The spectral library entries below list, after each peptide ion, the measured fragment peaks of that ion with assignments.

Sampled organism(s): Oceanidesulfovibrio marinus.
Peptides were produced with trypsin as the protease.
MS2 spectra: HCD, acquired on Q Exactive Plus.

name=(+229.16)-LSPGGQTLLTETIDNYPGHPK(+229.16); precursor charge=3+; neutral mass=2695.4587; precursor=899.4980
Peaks
MZ:110.071, abundance:161, label:H immonium
MZ:136.076, abundance:42, label:Y immonium
MZ:215.139, abundance:47, label:int TL
MZ:230.170, abundance:103, label:tag ion
MZ:231.097, abundance:38, label:int TE
MZ:264.145, abundance:64
MZ:292.140, abundance:105, label:int PGH
MZ:305.697, abundance:110, label:y3 2+
MZ:314.134, abundance:65
MZ:343.253, abundance:94, label:b1
MZ:376.275, abundance:86, label:y1
MZ:382.734, abundance:411, label:y5 2+
MZ:426.742, abundance:150
MZ:430.286, abundance:159, label:b2
MZ:435.747, abundance:139
MZ:464.266, abundance:79, label:y6 2+
MZ:473.328, abundance:999, label:y2
MZ:483.284, abundance:223
MZ:492.289, abundance:117
MZ:521.287, abundance:63, label:y7 2+
MZ:548.831, abundance:80
MZ:590.350, abundance:62
MZ:599.355, abundance:83
MZ:610.387, abundance:51, label:y3
MZ:654.871, abundance:41
MZ:667.410, abundance:59, label:y4
MZ:705.395, abundance:38
MZ:764.461, abundance:531, label:y5
MZ:769.439, abundance:79, label:b6
MZ:787.442, abundance:50
MZ:852.477, abundance:40, label:b7-H2O
MZ:870.488, abundance:104, label:b7
MZ:893.823, abundance:73, label:parent-NH3 3+
MZ:927.525, abundance:44, label:y6
MZ:967.008, abundance:42
MZ:983.572, abundance:151, label:b8
MZ:1041.567, abundance:44, label:y7
MZ:1096.656, abundance:140, label:b9
MZ:1156.593, abundance:75, label:y8
MZ:1197.703, abundance:45, label:b10
Posterior probability: 99%

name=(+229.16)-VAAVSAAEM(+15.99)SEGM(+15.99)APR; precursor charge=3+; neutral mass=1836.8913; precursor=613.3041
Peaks
MZ:112.112, abundance:828
MZ:175.119, abundance:131, label:y1
MZ:201.087, abundance:123
MZ:216.154, abundance:215
MZ:230.170, abundance:358, label:tag ion
MZ:239.094, abundance:217
MZ:240.095, abundance:127
MZ:241.091, abundance:169
MZ:272.171, abundance:193, label:y2
MZ:299.061, abundance:168
MZ:301.058, abundance:183
MZ:320.204, abundance:317
MZ:343.208, abundance:122, label:y3
MZ:355.069, abundance:362
MZ:355.723, abundance:330
MZ:356.070, abundance:661
MZ:357.067, abundance:999
MZ:359.064, abundance:160
MZ:376.275, abundance:184
MZ:379.217, abundance:207
MZ:418.034, abundance:106
MZ:450.254, abundance:112
MZ:471.312, abundance:254, label:b3
MZ:483.267, abundance:140, label:y5-CH4SO
MZ:547.265, abundance:257, label:y5
MZ:549.324, abundance:349
MZ:570.381, abundance:284, label:b4
MZ:581.335, abundance:772
MZ:582.317, abundance:166
MZ:639.401, abundance:268, label:b5-H2O
MZ:657.413, abundance:269, label:b5
MZ:699.341, abundance:174, label:y7-CH4SO
MZ:710.439, abundance:124, label:b6-H2O
MZ:728.450, abundance:227, label:b6
MZ:763.339, abundance:236, label:y7
MZ:776.470, abundance:131
MZ:799.486, abundance:213, label:b7
MZ:847.508, abundance:187
MZ:1071.599, abundance:247
MZ:1085.615, abundance:292
Posterior probability: 99%

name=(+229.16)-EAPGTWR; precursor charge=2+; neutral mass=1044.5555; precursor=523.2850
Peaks
MZ:101.071, abundance:64
MZ:110.071, abundance:71
MZ:112.087, abundance:99, label:R-NH3 immonium
MZ:115.087, abundance:70
MZ:116.071, abundance:59
MZ:120.081, abundance:53
MZ:158.092, abundance:195, label:y1-NH3
MZ:159.091, abundance:256, label:W immonium
MZ:175.119, abundance:999, label:y1
MZ:201.098, abundance:87
MZ:220.613, abundance:58
MZ:230.170, abundance:401, label:tag ion
MZ:236.142, abundance:164
MZ:248.181, abundance:80
MZ:268.107, abundance:72
MZ:292.683, abundance:478
MZ:301.058, abundance:137
MZ:303.055, abundance:54
MZ:306.681, abundance:103
MZ:342.200, abundance:77
MZ:344.171, abundance:88, label:y2-NH3
MZ:359.212, abundance:147, label:b1
MZ:359.741, abundance:57
MZ:369.215, abundance:69
MZ:374.222, abundance:74
MZ:427.204, abundance:85
MZ:430.249, abundance:168, label:b2
MZ:460.230, abundance:234
MZ:501.271, abundance:86
MZ:514.278, abundance:77, label:parent-H2O 2+
MZ:578.304, abundance:133
MZ:584.317, abundance:58, label:b4
MZ:586.303, abundance:332
MZ:616.316, abundance:93, label:y5
MZ:685.371, abundance:200, label:b5
MZ:687.356, abundance:159, label:y6
MZ:706.361, abundance:57
MZ:871.419, abundance:76
MZ:887.404, abundance:80
MZ:888.436, abundance:275
Posterior probability: 98%

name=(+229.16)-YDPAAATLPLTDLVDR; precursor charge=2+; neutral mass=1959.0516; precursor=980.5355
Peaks
MZ:108.945, abundance:39
MZ:108.950, abundance:37
MZ:109.001, abundance:45
MZ:110.071, abundance:166
MZ:156.076, abundance:138
MZ:175.119, abundance:381, label:y1
MZ:182.056, abundance:189
MZ:227.102, abundance:39
MZ:230.113, abundance:36
MZ:230.170, abundance:225, label:tag ion
MZ:365.239, abundance:60, label:a1
MZ:376.275, abundance:115
MZ:393.233, abundance:133, label:b1
MZ:459.311, abundance:36
MZ:502.298, abundance:201, label:y4
MZ:507.319, abundance:36
MZ:508.259, abundance:999, label:b2
MZ:604.826, abundance:33
MZ:661.352, abundance:33
MZ:661.848, abundance:62
MZ:676.348, abundance:43, label:b4
MZ:727.362, abundance:34
MZ:747.386, abundance:64, label:b5
MZ:818.423, abundance:36, label:b6
MZ:881.437, abundance:92
MZ:919.471, abundance:51, label:b7
MZ:928.509, abundance:94, label:y8
MZ:949.016, abundance:95
MZ:958.519, abundance:36
MZ:972.028, abundance:42, label:parent-NH3 2+
MZ:1014.542, abundance:46, label:b8-H2O
MZ:1032.555, abundance:88, label:b8
MZ:1127.605, abundance:83
MZ:1142.639, abundance:41, label:y10
MZ:1213.678, abundance:42, label:y11
MZ:1220.599, abundance:34
MZ:1221.598, abundance:40
MZ:1452.804, abundance:334, label:y14
MZ:1458.768, abundance:36, label:b12
MZ:1802.924, abundance:36
Posterior probability: 99%

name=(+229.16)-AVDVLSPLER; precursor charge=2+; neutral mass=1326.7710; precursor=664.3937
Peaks
MZ:102.055, abundance:151, label:E immonium
MZ:110.071, abundance:205
MZ:120.081, abundance:224
MZ:136.076, abundance:124
MZ:175.119, abundance:999, label:y1
MZ:183.149, abundance:224, label:int PL-CO
MZ:211.144, abundance:111, label:int PL
MZ:220.423, abundance:112
MZ:230.170, abundance:658, label:tag ion
MZ:248.180, abundance:249
MZ:262.085, abundance:85
MZ:273.212, abundance:162, label:a1
MZ:287.134, abundance:91, label:y2-NH3
MZ:301.207, abundance:395, label:b1
MZ:376.275, abundance:439
MZ:400.275, abundance:211, label:b2
MZ:433.297, abundance:83
MZ:451.788, abundance:105
MZ:489.358, abundance:125
MZ:497.271, abundance:169, label:y4-NH3
MZ:514.298, abundance:95, label:y4
MZ:515.302, abundance:744, label:b3
MZ:584.371, abundance:105
MZ:601.330, abundance:84, label:y5
MZ:614.370, abundance:196, label:b4
MZ:623.348, abundance:193
MZ:630.328, abundance:88
MZ:637.430, abundance:94
MZ:655.394, abundance:137
MZ:727.454, abundance:223, label:b5
MZ:729.398, abundance:84
MZ:796.476, abundance:131, label:b6-H2O
MZ:813.482, abundance:530, label:y7
MZ:853.506, abundance:125
MZ:928.509, abundance:156, label:y8
MZ:1027.580, abundance:139, label:y9
MZ:1153.666, abundance:99, label:b9
MZ:1169.654, abundance:148
MZ:1170.653, abundance:347
MZ:1173.663, abundance:121
Posterior probability: 99%